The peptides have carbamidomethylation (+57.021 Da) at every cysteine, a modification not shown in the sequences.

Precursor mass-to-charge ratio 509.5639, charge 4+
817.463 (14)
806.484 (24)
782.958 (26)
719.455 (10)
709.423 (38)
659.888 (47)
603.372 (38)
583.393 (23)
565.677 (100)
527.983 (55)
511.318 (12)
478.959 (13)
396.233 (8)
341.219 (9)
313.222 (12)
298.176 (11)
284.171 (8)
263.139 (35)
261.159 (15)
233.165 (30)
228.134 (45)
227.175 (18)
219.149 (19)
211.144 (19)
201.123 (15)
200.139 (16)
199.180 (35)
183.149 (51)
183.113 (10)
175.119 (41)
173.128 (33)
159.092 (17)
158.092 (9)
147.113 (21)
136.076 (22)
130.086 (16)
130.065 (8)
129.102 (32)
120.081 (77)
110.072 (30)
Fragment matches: y1 +R (175.119); y5 (583.393); y9^2 (511.318); y13^3 (478.959); y14^3 +F (527.983); y15^3 +L (565.677); y16^3 +I (603.372); b3 +GGL (228.134); b4 +I (341.219); y1-NH3 (158.092); y12-NH3^2 (659.888); y13-NH3^2 (709.423); y14-NH3^2 (782.958); a3 (200.139); a4 (313.222); int PI-CO (183.149); int LI-CO (199.180); int PI (211.144); int LI (227.175); int LF-CO (233.165); int LF (261.159); imm F (120.081)
Peptide candidates: {"GGLILFVGTRPGQRPIVVR": "90%"}
Chemical formula: C93H159N29O22
Calculated mass: 2034.2214 Da
Precursor mass error: +2.5 ppm
Cleavages seen: 7 of 18
Source protein: Small ribosomal subunit protein uS2m (mrp4, V5ILE0)
Species: Neurospora crassa
Measured neutral mass: 2034.226 Da

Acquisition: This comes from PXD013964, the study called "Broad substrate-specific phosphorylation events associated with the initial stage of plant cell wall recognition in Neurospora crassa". The sample was obtained from Neurospora crassa. Sample conditions: strain: FGSC 2489; genotype: wild type; medium: Vogel's salts, pre-grown on 2% sucrose; treatment: glucomannodextrins; dose: 2 mM; time: 2 minute. Protease: trypsin. The mass spectrometer used for acquisition was Q Exactive.